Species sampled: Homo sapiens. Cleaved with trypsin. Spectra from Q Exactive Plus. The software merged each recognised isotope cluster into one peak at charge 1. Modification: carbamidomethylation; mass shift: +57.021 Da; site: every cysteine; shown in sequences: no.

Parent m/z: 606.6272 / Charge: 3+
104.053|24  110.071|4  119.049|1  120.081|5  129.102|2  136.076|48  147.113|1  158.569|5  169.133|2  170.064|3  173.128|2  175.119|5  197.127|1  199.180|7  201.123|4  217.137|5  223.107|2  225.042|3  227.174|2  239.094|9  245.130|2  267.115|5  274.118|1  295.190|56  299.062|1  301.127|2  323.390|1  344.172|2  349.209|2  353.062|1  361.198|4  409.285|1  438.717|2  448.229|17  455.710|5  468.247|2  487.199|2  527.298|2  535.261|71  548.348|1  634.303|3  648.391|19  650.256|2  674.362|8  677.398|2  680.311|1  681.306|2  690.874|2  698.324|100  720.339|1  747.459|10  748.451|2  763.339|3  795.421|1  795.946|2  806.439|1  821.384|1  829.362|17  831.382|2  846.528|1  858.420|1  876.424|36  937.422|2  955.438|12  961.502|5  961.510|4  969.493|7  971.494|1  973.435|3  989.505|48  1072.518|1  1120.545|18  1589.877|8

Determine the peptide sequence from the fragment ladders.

The precursor ion at m/z 606.6272 carries charge 3+, so its neutral mass is 1816.860 Da.

Series: y; read from: C-terminus; start: water plus a proton (19.018):
y1 175.119: +156.101 = R
y2 361.198: +186.079 = W
y3 448.229: +87.031 = S
y4 535.261: +87.032 = S
y5 698.324: +163.063 = Y
y6 829.362: +131.038 = M
Last y -> MH+ (whole peptide): 988.51 = an unresolved gap

b ladder as read from the N-terminus, with a proton (1.007) as the base:
b2 227.174: +226.167 = a gap consistent with L/I + L/I
b4 527.298: +300.124 = a gap, perhaps H + Y, or N + W
b5 674.362: +147.064 = F
b7 876.424: +202.062 = a gap, perhaps A + M, or D + S
b8 989.505: +113.081 = L/I
b9 1120.545: +131.040 = M

Together the steps give <226.167><300.124>F<202.062>LMYSSWR, with each open stretch written as its mass. I and L are not distinguished.

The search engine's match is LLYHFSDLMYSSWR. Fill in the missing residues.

LL weighs 226.168, for the gap of 226.167.
YH weighs 300.122, for the gap of 300.124.
SD weighs 202.059, for the gap of 202.062.
Peptide mass: 1816.861 Da (calculated).

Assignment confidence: secure, 99%
Explained peaks: 175.119 is y1, 361.198 is y2, 448.229 is y3, 535.261 is y4, 698.324 is y5, 829.362 is y6, 227.174 is b2, 527.298 is b4, 674.362 is b5, 876.424 is b7, 438.717 is b7(2+), 989.505 is b8, 1120.545 is b9, 344.172 is y2-NH3, 680.311 is y5-H2O, 858.420 is b7-H2O, 971.494 is b8-H2O, 720.339 is b12-H2O(2+), 199.180 is a2, 961.510 is a8, 217.137 is internal LM-CO, 245.130 is internal LM, 274.118 is internal SW, 301.127 is internal YH, 104.053 is Imm-M, 110.071 is Imm-H, 120.081 is Imm-F, 136.076 is Imm-Y